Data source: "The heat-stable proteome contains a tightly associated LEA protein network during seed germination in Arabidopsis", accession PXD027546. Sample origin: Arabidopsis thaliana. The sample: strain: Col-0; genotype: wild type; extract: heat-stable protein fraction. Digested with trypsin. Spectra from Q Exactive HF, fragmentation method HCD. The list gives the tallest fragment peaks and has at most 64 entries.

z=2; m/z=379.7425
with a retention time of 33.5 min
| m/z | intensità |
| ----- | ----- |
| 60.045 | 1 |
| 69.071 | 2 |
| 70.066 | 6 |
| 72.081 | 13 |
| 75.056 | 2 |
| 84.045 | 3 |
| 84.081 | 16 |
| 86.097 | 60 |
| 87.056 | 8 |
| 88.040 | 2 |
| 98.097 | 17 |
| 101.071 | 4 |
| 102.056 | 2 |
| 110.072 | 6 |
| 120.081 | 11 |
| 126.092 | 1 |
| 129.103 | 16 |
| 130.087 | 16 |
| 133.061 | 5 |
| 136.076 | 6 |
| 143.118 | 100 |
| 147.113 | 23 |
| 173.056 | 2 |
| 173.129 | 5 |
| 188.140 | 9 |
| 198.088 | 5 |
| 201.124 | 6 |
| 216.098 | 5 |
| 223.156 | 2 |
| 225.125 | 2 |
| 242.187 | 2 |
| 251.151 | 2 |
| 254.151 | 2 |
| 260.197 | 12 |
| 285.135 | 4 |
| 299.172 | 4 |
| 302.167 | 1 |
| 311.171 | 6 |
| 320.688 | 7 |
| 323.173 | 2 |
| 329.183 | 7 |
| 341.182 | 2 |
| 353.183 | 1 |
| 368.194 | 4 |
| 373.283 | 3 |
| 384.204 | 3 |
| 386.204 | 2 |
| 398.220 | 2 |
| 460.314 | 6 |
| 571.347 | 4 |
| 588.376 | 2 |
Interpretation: GLQSLLK 98%
Modified residues: none
Precursor mass error: +0.9 ppm
Share of listed intensity explained: 72%
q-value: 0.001
Order taken from the database: G1-L2
Assigned peaks:
  60.045 imm(S)
  84.045 imm(Q-NH3)
  84.081 imm(K-NH3)
  86.097 imm(L/I)
  101.071 imm(Q)
  129.103 y1-H2O
  130.087 y1-NH3
  143.118 a2
  147.113 y1
  173.129 internal SL-CO
  198.088 internal QS-H2O
  201.124 internal SL
  216.098 internal QS
  242.187 y2-H2O
  260.197 y2
  299.172 b3
  311.171 internal LQS-H2O
  329.183 internal LQS
  368.194 b4-H2O
  373.283 y3
  386.204 b4
  460.314 y4
  571.347 y5-NH3
  588.376 y5